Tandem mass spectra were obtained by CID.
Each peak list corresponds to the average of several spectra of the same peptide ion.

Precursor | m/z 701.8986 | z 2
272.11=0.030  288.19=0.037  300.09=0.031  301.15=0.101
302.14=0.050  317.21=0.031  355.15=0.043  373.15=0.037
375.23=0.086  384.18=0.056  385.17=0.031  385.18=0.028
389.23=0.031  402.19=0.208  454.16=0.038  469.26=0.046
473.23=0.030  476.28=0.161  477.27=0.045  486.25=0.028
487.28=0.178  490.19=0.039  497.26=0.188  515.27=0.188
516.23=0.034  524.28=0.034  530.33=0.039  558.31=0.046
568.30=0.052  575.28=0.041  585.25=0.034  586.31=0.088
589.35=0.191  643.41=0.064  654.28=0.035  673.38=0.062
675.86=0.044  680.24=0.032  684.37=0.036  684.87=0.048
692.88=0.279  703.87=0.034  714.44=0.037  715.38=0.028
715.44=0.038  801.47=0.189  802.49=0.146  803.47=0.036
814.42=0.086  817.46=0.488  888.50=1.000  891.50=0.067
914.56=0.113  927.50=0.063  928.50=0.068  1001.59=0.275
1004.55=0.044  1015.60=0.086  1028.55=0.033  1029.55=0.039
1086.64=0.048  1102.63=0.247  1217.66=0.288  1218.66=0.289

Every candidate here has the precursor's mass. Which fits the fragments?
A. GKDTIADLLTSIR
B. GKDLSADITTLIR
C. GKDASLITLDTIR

A = GKDTIADLLTSIR. Totals of matched b and y ions: 16 for A, 5 for B and 5 for C.

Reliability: 99%
Peak identities:
* 301.15 = b3+
* 375.23 = y3+
* 384.18 = b4-H2O+
* 385.17 = b4-NH3+
* 402.19 = b4+
* 476.28 = y4+
* 477.27 = y4+ 13C
* 487.28 = a5+
* 497.26 = b5-H2O+
* 515.27 = b5+
* 558.31 = a6+
* 568.30 = b6-H2O+
* 586.31 = b6+
* 589.35 = y5+
* 673.38 = y12++
* 692.88 = parent-H2O++
* 814.42 = b8+
* 817.46 = y7+
* 888.50 = y8+
* 927.50 = b9+
* 928.50 = b9+ 13C
* 1001.59 = y9+
* 1028.55 = b10+
* 1029.55 = b10+ 13C
* 1102.63 = y10+
* 1217.66 = y11+
* 1218.66 = y11+ 13C